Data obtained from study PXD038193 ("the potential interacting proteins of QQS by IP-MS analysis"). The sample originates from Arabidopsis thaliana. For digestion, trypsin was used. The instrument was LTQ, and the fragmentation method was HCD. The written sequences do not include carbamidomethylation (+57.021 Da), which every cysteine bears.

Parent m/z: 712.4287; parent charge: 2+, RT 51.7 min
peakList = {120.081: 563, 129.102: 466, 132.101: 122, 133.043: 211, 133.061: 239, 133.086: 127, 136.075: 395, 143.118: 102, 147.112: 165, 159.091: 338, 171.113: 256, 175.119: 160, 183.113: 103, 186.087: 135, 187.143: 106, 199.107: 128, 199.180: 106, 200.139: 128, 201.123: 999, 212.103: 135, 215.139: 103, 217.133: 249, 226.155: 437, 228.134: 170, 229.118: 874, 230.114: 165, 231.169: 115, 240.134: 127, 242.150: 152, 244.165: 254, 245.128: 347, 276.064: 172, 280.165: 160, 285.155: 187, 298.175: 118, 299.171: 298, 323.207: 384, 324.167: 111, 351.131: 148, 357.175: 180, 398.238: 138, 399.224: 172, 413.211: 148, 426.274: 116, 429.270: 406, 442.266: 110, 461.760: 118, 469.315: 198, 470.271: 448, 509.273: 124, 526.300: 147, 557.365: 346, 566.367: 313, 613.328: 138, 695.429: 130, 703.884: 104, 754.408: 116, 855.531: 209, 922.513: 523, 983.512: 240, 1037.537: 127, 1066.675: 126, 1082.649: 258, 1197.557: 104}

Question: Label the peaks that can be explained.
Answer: 132.101 y1; 231.169 y2; 429.270 y4; 557.365 y5; 855.531 y8; 1082.649 y11; 229.118 b2; 399.224 b4; 754.408 b8; 201.123 a2; 228.134 internal GAV; 242.150 internal IGA; 280.165 internal PTV-18; 285.155 internal AVN; 298.175 internal PTV; 299.171 internal NAI; 398.238 internal VNAI; 426.274 internal KPTV

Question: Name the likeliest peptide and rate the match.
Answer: DLIGAVNAIKPTVL, 99%

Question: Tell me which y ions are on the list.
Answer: y1, y2, y4, y5, y8 and y11.

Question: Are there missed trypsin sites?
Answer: Missed cleavages: none.

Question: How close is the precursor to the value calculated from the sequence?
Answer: theoretical_mz=712.4296; error=-1.2 ppm.

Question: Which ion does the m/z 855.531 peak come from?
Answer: m/z 855.531: y8, the last 8 residues (NAIKPTVL), charge 1+.